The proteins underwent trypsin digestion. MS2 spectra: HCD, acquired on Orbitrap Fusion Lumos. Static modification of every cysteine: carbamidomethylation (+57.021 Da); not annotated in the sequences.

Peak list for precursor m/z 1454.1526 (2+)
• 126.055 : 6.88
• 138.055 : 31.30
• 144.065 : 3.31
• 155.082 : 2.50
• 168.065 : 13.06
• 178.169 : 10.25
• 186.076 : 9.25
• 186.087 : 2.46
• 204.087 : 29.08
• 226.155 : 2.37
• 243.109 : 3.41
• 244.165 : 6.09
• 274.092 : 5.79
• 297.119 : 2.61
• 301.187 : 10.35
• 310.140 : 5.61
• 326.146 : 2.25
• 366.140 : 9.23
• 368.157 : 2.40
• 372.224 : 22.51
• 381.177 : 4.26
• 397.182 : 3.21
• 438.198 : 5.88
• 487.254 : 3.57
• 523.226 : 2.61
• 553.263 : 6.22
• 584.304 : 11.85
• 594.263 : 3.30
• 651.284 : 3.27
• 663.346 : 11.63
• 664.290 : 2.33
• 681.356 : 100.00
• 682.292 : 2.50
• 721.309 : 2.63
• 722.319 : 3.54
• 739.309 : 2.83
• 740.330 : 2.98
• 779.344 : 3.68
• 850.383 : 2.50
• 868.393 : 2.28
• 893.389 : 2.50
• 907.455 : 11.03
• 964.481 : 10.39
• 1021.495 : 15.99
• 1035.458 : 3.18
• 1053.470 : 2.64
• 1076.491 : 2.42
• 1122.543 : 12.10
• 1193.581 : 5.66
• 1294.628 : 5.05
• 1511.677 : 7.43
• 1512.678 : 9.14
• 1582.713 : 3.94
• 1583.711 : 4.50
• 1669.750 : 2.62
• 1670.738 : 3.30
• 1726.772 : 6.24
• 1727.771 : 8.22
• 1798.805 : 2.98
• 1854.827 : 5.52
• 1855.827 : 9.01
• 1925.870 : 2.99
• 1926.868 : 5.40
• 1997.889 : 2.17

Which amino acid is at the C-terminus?
K, lysine.

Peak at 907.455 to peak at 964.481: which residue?
Measured gap 57.026 versus residue mass 57.021: a match to glycine (G).

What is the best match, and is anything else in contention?
* GQGAGAGGGSGPGAAGAGSAGCTATGGPEPPDAGPK	0.99

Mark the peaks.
{"int. GP": 155.082, "b2+": 186.087, "y2-H2O+": 226.155, "b3+": 243.109, "y2+": 244.165, "b4-NH3+": 297.119, "y3+": 301.187, "int. PPD": 310.140, "y4+": 372.224, "int. GPEP": 381.177, "int. PPDAG": 438.198, "y5+": 487.254, "y6+": 584.304, "y7-H2O+": 663.346, "y7+": 681.356, "b10-H2O+": 682.292, "b11-H2O+": 739.309, "b13-H2O+": 893.389, "y9+": 907.455, "y10+": 964.481, "y11+": 1021.495, "b15-H2O+": 1035.458, "b15+": 1053.470, "y12+": 1122.543, "y13+": 1193.581, "y14+": 1294.628, "y16+": 1511.677, "y16+ isotope": 1512.678, "y17+": 1582.713, "y17+ isotope": 1583.711, "y18+": 1669.750, "y19+": 1726.772, "y19+ isotope": 1727.771, "y21+": 1854.827, "y21+ isotope": 1855.827, "y22+": 1925.870, "y22+ isotope": 1926.868}

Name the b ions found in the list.
b2, b3 and b15.

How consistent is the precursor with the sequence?
The expected m/z is 1454.1497, making the error +2.0 ppm.

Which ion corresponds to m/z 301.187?
The peak at m/z 301.187 is the ion y3+, which here means the last 3 residues (GPK), charge 1+.

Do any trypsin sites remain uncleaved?
Count: 0.